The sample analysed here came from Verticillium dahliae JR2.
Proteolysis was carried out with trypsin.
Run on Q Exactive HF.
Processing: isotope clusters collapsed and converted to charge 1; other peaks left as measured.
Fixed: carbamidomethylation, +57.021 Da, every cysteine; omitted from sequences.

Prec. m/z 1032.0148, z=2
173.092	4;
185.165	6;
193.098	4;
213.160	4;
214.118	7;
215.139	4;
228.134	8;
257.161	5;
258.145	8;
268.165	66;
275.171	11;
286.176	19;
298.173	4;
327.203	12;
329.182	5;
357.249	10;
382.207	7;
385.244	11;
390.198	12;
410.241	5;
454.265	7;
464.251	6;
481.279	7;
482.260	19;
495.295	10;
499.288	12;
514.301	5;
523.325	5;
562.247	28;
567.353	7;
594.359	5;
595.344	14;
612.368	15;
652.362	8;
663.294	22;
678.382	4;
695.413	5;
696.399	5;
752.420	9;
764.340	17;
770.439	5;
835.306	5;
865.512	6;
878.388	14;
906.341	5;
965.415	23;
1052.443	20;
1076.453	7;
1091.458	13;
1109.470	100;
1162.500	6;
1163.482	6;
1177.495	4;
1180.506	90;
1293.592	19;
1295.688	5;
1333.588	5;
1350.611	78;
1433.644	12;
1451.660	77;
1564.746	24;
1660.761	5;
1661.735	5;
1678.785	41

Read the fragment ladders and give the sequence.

For the precursor at m/z 1032.0148 in charge state 2+, the neutral mass is 2062.015 Da.

y series, reading in from the C-terminus, initial value water plus a proton (19.018):
y2 275.171: +256.153 = a mass that would fit K + Q
y3 390.198: +115.027 = D
y5 562.247: +172.049 = a mass that would fit D + G
y6 663.294: +101.047 = T
y7 764.340: +101.046 = T
y8 878.388: +114.048 = N
y9 965.415: +87.027 = S
y10 1052.443: +87.028 = S
y11 1109.470: +57.027 = G
y12 1180.506: +71.036 = A
y13 1293.592: +113.086 = L/I
y14 1350.611: +57.019 = G
y15 1451.660: +101.049 = T
y16 1564.746: +113.086 = L/I
y17 1678.785: +114.039 = N
Between the last y ion and the whole peptide (MH+): 384.24 = an unresolved gap

b ions, from the N-terminus, starting at a proton (1.007):
b2 173.092: +172.085 = a mass that would fit A + T
b3 286.176: +113.084 = L/I
b4 385.244: +99.068 = V
b5 499.288: +114.044 = N
b6 612.368: +113.080 = L/I
b8 770.439: +158.071 = a mass that would fit A + S, or G + T

Reading, N- to C-terminus: <gap 172.085>LVNLTGLAGSSNTT<gap 172.049>D<gap 256.153> (unresolved stretches are given as masses). L = Leu or Ile.

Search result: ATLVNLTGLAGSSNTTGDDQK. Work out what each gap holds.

AT weighs 172.085, for the gap of 172.085.
GD weighs 172.048, for the gap of 172.049.
QK weighs 256.154, for the gap of 256.153.
Calculated mass 2062.018 Da; observed 2062.015 Da.

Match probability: 0.99
Ions assigned: y11 1109.470, y12 1180.506, y14 1350.611, y15 1451.660, b3-H2O 268.165, y17 1678.785, y5 562.247, y16 1564.746, y9 965.415, y6 663.294, y10 1052.443, b3 286.176, b5-NH3 482.260, y13 1293.592, y7 764.340, b6 612.368, y8 878.388, b6-NH3 595.344, y11-H2O 1091.458, y3 390.198, internal LVN 327.203, b5 499.288, y15-H2O 1433.644, y2 275.171, b4 385.244, a4 357.249, y2-NH3 258.145, internal NL 228.134, internal VN 214.118, b5-H2O 481.279, b9-H2O 865.512, y12-NH3 1163.482, internal LV-CO 185.165, y12-H2O 1162.500, y2-H2O 257.161, b6-H2O 594.359, y14-NH3 1333.588, internal NLT 329.182, b8 770.439, b7-NH3 696.399, b7-H2O 695.413, internal TL 215.139, b2 173.092, internal LV 213.160